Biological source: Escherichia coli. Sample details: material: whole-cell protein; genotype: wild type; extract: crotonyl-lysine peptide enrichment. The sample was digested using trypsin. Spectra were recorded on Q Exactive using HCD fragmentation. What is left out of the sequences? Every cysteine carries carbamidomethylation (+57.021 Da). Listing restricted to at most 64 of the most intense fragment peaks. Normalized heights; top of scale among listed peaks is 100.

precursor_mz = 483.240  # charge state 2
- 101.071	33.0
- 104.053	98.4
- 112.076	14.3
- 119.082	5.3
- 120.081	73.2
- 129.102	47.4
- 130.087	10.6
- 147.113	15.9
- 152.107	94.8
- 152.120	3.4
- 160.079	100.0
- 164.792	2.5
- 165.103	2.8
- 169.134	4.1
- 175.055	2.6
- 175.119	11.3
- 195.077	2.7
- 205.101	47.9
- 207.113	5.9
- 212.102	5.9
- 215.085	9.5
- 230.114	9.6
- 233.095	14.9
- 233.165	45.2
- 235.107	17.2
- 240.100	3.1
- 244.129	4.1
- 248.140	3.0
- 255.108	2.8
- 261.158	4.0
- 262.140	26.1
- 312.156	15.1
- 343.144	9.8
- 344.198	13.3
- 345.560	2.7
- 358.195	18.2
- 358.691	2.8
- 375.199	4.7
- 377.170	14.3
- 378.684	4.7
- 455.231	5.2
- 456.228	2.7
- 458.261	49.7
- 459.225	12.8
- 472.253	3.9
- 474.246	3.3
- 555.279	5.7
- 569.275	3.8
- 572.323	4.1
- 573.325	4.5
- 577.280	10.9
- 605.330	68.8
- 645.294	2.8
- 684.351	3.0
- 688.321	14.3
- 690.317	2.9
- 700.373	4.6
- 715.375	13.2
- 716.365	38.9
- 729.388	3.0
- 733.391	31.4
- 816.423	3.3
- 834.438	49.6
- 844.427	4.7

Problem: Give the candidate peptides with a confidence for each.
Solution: MTQFK[Crotonyl]DK 0.99

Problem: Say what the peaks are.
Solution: 101.07 immonium Q, 104.05 immonium M, 120.08 immonium F, 129.10 y(1)-H2O, 130.09 y(1)-NH3, 147.11 y(1), 205.10 a(2), 212.10 internal-TQ-H2O, 215.09 b(2)-H2O, 230.11 internal-TQ, 233.10 b(2), 244.13 y(2)-H2O, 262.14 y(2), 312.16 internal-K[Crotonyl]D, 343.14 b(3)-H2O, 344.20 internal-FK[Crotonyl], 358.20 y(5)-H2O++, 458.26 y(3), 459.23 internal-FK[Crotonyl]D, 472.25 internal-QFK[Crotonyl], 605.33 y(4), 715.38 y(5)-H2O, 716.37 y(5)-NH3, 733.39 y(5), 816.42 y(6)-H2O, 834.44 y(6)

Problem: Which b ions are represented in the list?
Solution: b2.